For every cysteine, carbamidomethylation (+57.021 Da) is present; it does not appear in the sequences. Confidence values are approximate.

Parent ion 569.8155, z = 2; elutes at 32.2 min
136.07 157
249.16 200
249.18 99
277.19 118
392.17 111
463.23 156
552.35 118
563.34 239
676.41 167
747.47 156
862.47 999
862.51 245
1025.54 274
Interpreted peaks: 862.47 -> y7, 1025.54 -> y8, 563.34 -> y4, 249.16 -> a2, 676.41 -> y5, 136.07 -> immonium Y, 392.17 -> b3
Ranked matches:
#1 LYDALFQLR, 0.99
Precursor mass error: -1.6 ppm | Explained intensity: 71% | Source protein: Chromatin-modifying protein 1a (T265_11150, A0A074ZYK7) | Protein positions: 147-155

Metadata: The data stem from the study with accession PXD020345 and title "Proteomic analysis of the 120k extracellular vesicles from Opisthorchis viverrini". This one is from Opisthorchis viverrini. Sample conditions: material: 120k extracellular vesicles from adult worm excretory/secretory products; medium: RPMI 1640 with 1% glucose; fraction: gel slice 4. Protease for the digest: trypsin. The spectra were recorded on TripleTOF 6600.